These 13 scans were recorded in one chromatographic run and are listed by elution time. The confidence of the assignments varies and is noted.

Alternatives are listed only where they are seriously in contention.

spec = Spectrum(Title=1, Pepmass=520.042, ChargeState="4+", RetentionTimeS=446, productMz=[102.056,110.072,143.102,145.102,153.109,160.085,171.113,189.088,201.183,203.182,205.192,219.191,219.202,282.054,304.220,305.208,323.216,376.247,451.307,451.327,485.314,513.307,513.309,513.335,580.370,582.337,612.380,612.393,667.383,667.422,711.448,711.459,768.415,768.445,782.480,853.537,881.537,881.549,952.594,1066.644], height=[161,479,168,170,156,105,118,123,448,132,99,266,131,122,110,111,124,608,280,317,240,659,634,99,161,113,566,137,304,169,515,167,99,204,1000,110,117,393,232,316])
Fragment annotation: b5 782.480 | b2 513.309 | b1 376.247 | b3 612.380 | b4 711.448 | immonium H 110.072 | b6 881.549 | b8 1066.644 | y3 667.383 | a2 485.314 | b7 952.594 | y4 768.445 | immonium E 102.056 | y2 580.370 | internal TS 189.088 | internal VA 171.113 | b9-17(2+) 582.337
Putative peptide: (+304.21)-AHVVAVANNETSEK(+304.21) [99%]
Modified residues: an iTRAQ 8-plex tag on the N-terminus and an iTRAQ 8-plex tag on K14
Calculated mass: 2076.1425 Da
Backbone bonds with an ion: 11 of 13

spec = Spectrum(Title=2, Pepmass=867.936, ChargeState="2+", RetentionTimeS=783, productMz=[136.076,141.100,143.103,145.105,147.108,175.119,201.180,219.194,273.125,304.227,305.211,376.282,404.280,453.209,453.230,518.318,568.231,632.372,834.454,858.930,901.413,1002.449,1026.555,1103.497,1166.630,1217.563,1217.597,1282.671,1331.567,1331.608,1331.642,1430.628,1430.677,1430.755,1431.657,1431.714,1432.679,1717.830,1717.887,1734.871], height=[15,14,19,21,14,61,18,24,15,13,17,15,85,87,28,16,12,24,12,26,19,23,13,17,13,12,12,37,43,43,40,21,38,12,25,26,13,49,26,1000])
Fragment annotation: y3 453.209 | b1 404.280 | y1 175.119 | y11 1331.567 | b9 1282.671 | p-18(2+) 858.930 | b3 632.372 | y8 1002.449 | y7 901.413 | intact tag 305.211 | y9 1103.497 | b2 518.318 | a1 376.282 | y2-17 273.125 | immonium Y 136.076 | y10 1217.563 | y4 568.231 | b5 834.454
Putative peptide: (+304.21)-VNNTTGYIDYDR [99%]
Modified residues: an iTRAQ 8-plex tag on the N-terminus
Calculated mass: 1733.8527 Da
Backbone bonds with an ion: 8 of 11

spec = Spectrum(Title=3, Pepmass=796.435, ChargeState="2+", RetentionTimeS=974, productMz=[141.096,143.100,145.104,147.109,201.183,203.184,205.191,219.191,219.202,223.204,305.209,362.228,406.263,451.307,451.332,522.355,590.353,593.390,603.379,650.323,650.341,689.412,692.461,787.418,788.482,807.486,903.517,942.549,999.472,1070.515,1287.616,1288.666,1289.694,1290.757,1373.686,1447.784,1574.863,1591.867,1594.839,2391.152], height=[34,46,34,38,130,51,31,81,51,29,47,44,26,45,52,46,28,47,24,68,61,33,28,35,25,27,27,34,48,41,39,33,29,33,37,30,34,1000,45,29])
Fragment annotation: p 1591.867 | b3 650.323 | b6 999.472 | y3 593.390 | y2 522.355 | b7 1070.515 | p-18(2+) 787.418 | y6 942.549 | b1 406.263
Putative peptide: (+304.21)-TEDFMAAAK(+304.21) [90%]
Modified residues: an iTRAQ 8-plex tag on the N-terminus and an iTRAQ 8-plex tag on K9
Calculated mass: 1590.8537 Da
Backbone bonds with an ion: 4 of 8

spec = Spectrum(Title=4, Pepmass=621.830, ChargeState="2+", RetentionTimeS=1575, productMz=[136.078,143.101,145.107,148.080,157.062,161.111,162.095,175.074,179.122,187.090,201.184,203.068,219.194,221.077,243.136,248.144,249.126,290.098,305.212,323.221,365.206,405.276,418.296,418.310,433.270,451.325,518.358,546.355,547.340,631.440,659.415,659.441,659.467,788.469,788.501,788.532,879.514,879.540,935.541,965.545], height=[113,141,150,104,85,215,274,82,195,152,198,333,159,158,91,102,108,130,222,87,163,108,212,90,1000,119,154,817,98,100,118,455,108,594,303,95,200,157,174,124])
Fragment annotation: b1 433.270 | b2 546.355 | b4 788.469 | b3 659.441 | y2-18 203.068 | intact tag 305.212 | b5 935.541 | y2 221.077 | a2 518.358 | y3-18 290.098 | a1 405.276 | a3 631.440
Putative peptide: (+304.21)-QLIEFSDS [99%]
Modified residues: an iTRAQ 8-plex tag on the N-terminus
Calculated mass: 1241.6446 Da
Backbone bonds with an ion: 6 of 7

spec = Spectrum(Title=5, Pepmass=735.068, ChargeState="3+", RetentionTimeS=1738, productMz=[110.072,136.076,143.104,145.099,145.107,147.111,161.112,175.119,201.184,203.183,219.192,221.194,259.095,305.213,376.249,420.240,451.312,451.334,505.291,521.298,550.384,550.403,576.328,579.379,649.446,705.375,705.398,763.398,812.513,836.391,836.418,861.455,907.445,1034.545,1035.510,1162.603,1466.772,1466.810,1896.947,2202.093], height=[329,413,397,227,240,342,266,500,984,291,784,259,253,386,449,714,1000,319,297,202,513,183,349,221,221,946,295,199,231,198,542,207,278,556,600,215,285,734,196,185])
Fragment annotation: y1 451.312 | b4 705.375 | b7 1035.510 | b5 836.418 | y2 550.384 | b1 376.249 | immonium Y 136.076 | intact tag 305.213 | b3 576.328 | b2 505.291 | b6 907.445 | y4 812.513 | y3 649.446
Putative peptide: (+304.21)-AEAEMAQVGAEYVVK(+304.21) [99%]
Modified residues: an iTRAQ 8-plex tag on the N-terminus and an iTRAQ 8-plex tag on K15
Calculated mass: 2202.1816 Da
Backbone bonds with an ion: 11 of 14

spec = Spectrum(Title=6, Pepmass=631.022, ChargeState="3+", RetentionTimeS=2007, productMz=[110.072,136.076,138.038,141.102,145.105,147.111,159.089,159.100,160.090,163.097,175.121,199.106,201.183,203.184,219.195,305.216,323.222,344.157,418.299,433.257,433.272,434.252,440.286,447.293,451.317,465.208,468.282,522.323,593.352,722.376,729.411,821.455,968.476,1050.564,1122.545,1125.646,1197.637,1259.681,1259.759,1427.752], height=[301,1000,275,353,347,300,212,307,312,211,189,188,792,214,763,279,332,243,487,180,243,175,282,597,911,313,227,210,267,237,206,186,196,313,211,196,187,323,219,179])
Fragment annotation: y1 451.317
Putative peptide: (+304.21)-MFASLVPDSSTK(+304.21) [60%]; or another sequence or form [40%]

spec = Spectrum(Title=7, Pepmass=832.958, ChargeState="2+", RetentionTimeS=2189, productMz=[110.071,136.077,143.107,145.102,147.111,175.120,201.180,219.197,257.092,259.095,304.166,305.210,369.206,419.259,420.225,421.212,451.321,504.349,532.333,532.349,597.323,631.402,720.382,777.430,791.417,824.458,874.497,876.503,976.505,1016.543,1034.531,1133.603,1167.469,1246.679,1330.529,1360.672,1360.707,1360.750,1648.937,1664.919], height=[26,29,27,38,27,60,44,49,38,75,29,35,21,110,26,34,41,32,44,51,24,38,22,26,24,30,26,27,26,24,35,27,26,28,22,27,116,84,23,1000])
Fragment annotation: p 1664.919 | b1 419.259 | y1 175.120 | b2 532.333 | b3 631.402 | y9 1034.531 | a2 504.349 | p-17(2+) 824.458 | y11 1246.679 | y10 1133.603 | b5 874.497 | y7 791.417 | y6 720.382
Putative peptide: (+304.21)-NLVNEAAIMMVR [99%]
Modified residues: an iTRAQ 8-plex tag on the N-terminus
Calculated mass: 1663.9056 Da
Backbone bonds with an ion: 6 of 11

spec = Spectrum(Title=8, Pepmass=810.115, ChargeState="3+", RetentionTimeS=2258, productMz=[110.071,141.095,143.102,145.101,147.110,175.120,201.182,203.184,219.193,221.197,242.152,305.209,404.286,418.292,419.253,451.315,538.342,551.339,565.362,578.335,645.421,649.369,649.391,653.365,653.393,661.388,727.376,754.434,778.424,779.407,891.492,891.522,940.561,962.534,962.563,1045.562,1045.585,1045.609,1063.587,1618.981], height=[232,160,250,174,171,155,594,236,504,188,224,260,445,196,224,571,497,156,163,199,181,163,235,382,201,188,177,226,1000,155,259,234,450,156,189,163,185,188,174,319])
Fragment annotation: b5 778.424 | y1 451.315 | y2 538.342 | intact tag 305.209 | b4 649.391 | b6 891.522 | b3 578.335 | b8-18 1045.585 | b8 1063.587 | b7 962.534
Putative peptide: (+304.21)-TTAAELATIQEELTNSK(+304.21) [99%]
Modified residues: an iTRAQ 8-plex tag on the N-terminus and an iTRAQ 8-plex tag on K17
Calculated mass: 2427.3318 Da
Backbone bonds with an ion: 8 of 16

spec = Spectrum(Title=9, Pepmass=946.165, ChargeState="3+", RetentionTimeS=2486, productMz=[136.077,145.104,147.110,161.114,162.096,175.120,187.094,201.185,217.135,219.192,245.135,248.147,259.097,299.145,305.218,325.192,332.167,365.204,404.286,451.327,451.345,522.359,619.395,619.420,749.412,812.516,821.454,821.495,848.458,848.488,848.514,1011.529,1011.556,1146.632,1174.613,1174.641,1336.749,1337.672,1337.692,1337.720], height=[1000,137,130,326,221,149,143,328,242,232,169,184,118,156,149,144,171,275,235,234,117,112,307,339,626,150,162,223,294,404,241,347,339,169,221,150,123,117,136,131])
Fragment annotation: immonium Y 136.077 | b5 749.412 | b6 848.488 | y3 619.420 | b7 1011.556 | y1 451.327 | b8 1174.613 | y10 1336.749 | b9 1337.672 | y2 522.359
Putative peptide: (+304.21)-TTGGQVYYYYPFSALSDPAK(+304.21) [90%]
Modified residues: an iTRAQ 8-plex tag on the N-terminus and an iTRAQ 8-plex tag on K20
Calculated mass: 2835.4581 Da
Backbone bonds with an ion: 9 of 19

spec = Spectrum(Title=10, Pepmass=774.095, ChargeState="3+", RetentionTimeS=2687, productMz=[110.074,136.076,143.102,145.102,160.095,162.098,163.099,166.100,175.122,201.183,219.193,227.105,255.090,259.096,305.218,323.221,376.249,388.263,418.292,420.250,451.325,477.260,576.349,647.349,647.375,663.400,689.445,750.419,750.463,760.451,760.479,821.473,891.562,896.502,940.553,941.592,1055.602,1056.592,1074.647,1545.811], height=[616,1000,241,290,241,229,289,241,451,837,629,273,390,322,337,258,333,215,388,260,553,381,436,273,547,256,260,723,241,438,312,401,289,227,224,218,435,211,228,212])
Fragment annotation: immonium Y 136.076 | y6 750.419 | immonium H 110.074 | b3 647.375 | y1 175.122 | b4 760.451 | y7 821.473 | b1 418.292 | b8-18 1056.592
Putative peptide: (+304.21)-LNDIVGSAYYVAPEVLHR [90%]
Modified residues: an iTRAQ 8-plex tag on the N-terminus
Calculated mass: 2319.2530 Da
Backbone bonds with an ion: 6 of 17

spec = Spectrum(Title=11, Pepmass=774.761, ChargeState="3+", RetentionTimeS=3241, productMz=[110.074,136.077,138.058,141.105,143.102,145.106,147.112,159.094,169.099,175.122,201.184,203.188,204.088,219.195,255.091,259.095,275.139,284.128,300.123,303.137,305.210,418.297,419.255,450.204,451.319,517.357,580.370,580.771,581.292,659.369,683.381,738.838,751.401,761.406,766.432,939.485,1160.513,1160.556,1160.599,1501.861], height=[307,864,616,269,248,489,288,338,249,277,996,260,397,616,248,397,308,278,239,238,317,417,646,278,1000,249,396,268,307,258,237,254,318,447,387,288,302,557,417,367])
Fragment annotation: y1 451.319 | immonium Y 136.077 | b1 419.255 | b7 1160.556 | y2 580.370 | y3 766.432 | immonium W 159.094
Putative peptide: (+304.21)-NTYSFNELVALWEK(+304.21) [90%]
Modified residues: an iTRAQ 8-plex tag on the N-terminus and an iTRAQ 8-plex tag on K14
Calculated mass: 2321.2517 Da
Backbone bonds with an ion: 5 of 13

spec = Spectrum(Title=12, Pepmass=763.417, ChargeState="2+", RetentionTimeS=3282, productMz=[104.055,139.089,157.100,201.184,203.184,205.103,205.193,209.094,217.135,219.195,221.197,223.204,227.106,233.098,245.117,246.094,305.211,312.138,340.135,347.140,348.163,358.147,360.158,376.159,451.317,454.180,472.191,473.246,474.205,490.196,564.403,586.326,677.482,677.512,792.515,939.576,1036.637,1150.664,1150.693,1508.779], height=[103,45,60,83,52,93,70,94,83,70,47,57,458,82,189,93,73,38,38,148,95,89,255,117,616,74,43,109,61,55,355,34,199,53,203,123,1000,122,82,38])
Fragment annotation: y6 1036.637 | y1 451.317 | b2-18 227.106 | y2 564.403 | y4 792.515 | y3 677.482 | b2 245.117 | internal TMN 347.140 | y5 939.576 | y7 1150.664 | b3 376.159 | immonium M 104.055 | a3 348.163 | b3-18 358.147 | intact tag 305.211 | b4 490.196 | b4-18 472.191 | internal PFDLL 586.326
Putative peptide: (+42.01)-TTMNPFDLLK(+304.21) [99%]
Modified residues: acetylation on the N-terminus and an iTRAQ 8-plex tag on K10
Calculated mass: 1524.8165 Da
Backbone bonds with an ion: 8 of 9

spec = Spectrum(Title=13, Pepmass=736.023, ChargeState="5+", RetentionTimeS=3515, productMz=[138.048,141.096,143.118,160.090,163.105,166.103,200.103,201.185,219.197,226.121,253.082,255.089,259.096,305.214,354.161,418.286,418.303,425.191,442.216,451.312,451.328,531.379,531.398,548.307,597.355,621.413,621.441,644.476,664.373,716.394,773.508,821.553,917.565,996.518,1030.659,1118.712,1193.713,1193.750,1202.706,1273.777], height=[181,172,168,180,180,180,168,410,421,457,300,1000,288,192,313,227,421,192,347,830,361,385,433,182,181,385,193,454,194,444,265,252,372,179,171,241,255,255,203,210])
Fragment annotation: y1 451.312 | b3 644.476 | b1 418.303 | b2 531.379 | y3 621.413 | b6 917.565 | b4 773.508 | y8 1193.713 | y5 821.553 | b9 1202.706 | intact tag 305.214 | y8(2+) 597.355 | b7 1030.659
Putative peptide: (+304.21)-ILLESGLGDAIVGGGVEDELLQPQFSIGLK(+304.21) [90%]
Modified residues: an iTRAQ 8-plex tag on the N-terminus and an iTRAQ 8-plex tag on K30
Calculated mass: 3675.0596 Da
Backbone bonds with an ion: 11 of 29

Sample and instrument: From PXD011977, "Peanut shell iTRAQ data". Derived from Arachis hypogaea. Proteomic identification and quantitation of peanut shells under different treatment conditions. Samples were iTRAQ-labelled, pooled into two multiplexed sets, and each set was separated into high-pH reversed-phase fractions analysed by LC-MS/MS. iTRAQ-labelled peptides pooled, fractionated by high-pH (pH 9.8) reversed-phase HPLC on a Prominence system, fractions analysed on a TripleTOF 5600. Experimental condition: run type: fraction series; material: shell; extract: high-pH reversed-phase peptide fraction; itraq channels: mixed treatment conditions. Protease for the digest: trypsin. The mass spectrometer was TripleTOF 5600.